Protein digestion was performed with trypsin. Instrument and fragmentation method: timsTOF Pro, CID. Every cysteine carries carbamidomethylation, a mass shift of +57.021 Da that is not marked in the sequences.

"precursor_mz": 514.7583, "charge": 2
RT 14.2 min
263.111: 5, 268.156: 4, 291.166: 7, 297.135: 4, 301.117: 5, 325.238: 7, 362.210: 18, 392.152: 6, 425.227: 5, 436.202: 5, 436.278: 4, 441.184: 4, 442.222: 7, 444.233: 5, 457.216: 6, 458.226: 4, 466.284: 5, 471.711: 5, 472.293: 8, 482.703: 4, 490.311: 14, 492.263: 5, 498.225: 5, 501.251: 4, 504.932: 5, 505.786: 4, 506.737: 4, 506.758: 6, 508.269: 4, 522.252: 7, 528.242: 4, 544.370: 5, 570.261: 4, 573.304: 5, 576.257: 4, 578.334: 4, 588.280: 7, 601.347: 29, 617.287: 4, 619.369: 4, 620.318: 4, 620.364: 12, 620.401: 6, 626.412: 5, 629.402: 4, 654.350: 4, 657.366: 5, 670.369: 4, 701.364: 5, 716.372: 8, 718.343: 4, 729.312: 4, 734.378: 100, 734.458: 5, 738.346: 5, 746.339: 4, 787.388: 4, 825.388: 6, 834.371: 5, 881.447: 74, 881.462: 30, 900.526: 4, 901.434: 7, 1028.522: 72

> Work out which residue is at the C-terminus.
K, that is, lysine.

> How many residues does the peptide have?
Length: 9 residues.

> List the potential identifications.
FFDEKASGK 0.99

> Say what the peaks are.
y3 +SGK (291.166), y4 +A (362.210), y5 +K (490.311), y7 +DE (734.378), y8 +F (881.447), b6 (738.346), b7 +S (825.388), y5-H2O (472.293), y6-H2O (601.347), y7-H2O (716.372), parent (1028.522), FDE internal (392.152)

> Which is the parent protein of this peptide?
(thale cress) hypothetical protein (At5g55670, A0A654GBI9), residues 265 to 273 (shared; other genes: 2).

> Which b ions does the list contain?
b6 and b7.